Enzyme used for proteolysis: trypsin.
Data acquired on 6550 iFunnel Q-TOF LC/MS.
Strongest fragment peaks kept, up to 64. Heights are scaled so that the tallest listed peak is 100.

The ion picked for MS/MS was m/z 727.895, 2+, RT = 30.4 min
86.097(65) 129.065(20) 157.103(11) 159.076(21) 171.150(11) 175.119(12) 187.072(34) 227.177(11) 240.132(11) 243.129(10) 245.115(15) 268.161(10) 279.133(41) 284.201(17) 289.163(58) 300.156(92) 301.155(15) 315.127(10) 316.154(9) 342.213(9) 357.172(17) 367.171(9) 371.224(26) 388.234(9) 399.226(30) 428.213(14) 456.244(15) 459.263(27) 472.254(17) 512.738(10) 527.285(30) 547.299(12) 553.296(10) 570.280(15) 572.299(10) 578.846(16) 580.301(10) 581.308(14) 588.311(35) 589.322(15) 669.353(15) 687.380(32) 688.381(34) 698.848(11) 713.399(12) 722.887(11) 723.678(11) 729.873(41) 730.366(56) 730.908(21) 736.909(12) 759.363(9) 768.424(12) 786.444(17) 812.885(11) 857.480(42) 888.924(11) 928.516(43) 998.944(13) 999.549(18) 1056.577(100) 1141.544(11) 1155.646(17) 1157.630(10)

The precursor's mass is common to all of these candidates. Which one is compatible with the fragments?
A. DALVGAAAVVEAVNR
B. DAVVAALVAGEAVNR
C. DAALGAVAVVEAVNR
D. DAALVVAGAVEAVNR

DALVGAAAVVEAVNR, option A.

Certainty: 0.99
Ion assignments: 175.12 [y1], 289.16 [y2], 388.23 [y3], 459.26 [y4], 588.31 [y5], 687.38 [y6], 786.44 [y7], 857.48 [y8], 928.52 [y9], 999.55 [y10], 1056.58 [y11], 1155.65 [y12], 187.07 [b2], 300.16 [b3], 399.23 [b4], 456.24 [b5], 527.29 [b6], 669.35 [b8], 768.42 [b9], 580.30 [b7-18], 159.08 [a2], 129.07 [int(GA)], 86.10 [immonium L/I]